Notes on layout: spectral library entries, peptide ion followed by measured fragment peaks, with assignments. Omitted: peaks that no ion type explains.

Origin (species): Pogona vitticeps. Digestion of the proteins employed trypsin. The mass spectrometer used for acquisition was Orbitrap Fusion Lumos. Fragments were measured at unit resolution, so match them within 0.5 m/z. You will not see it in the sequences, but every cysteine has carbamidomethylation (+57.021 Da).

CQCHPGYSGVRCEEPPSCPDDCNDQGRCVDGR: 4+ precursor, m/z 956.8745
232.16   128 [y2]
449.19   40 [b3]
474.45   122 [y8 2+]
558.28   47 [a4]
586.30   91 [b4]
668.87   95 [y11 2+]
702.34   59 [y18 3+]
726.48   106 [y12 2+]
796.63   48 [b13 2+]
832.40   45 [y14 2+]
861.04   143 [b14 2+]
912.47   62 [y15 2+]
930.54   44 [y8-NH3]
952.68   770 [p-H2O 4+]
975.12   49 [y25 3+]
1053.18   217 [y18 2+]
1074.61   104 [y28-H2O 3+]
1080.36   1000 [y28 3+]
1179.96   199 [y30 3+]
1187.53   70 [b20 2+]
1192.79   88 [b30-H2O 3+ or b30-NH3 3+]
1198.79   380 [b30 3+]
1244.83   55 [b21 2+]
1439.84   105 [b24 2+]
Confidence: near certain, 99%